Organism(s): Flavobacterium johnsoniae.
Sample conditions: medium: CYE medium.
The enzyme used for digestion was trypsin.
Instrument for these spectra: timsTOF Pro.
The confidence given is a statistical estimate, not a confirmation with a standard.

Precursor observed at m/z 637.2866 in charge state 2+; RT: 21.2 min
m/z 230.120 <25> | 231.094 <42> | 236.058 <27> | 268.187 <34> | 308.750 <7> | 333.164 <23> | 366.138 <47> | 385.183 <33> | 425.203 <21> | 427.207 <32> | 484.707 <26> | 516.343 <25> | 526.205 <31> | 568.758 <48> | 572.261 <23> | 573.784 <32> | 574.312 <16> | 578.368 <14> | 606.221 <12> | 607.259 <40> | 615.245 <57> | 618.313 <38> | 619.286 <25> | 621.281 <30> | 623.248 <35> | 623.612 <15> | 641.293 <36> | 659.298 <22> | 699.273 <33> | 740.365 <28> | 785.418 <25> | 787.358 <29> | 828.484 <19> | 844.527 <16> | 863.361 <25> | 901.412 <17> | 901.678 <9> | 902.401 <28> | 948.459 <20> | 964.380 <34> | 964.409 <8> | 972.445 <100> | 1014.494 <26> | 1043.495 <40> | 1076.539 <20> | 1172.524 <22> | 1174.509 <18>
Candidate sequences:
- TQ(+0.98)AANQSFDYK [99%]
Mods: deamidation on Q2; Monoisotopic mass: 1272.5622 Da; Precursor error: -2.8 ppm; Bond coverage: 9 of 10; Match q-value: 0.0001; Protein: Regulator of cell morphogenesis and NO signaling (SAMN05444388_11232, A0A1M6ZMF3); Position in protein: 61-71; Species: Flavobacterium johnsoniae; Order not shown by the fragments: Y10-K11
Labelled peaks:
* 972.445 = y8
* 231.094 = b2
* 1043.495 = y9
* 641.293 = y5-H2O
* 385.183 = y6-H2O(2+)
* 787.358 = y6
* 572.261 = y4
* 1172.524 = y10
* 659.298 = y5
* 425.203 = y3
* 901.412 = y7
* 964.409 = b9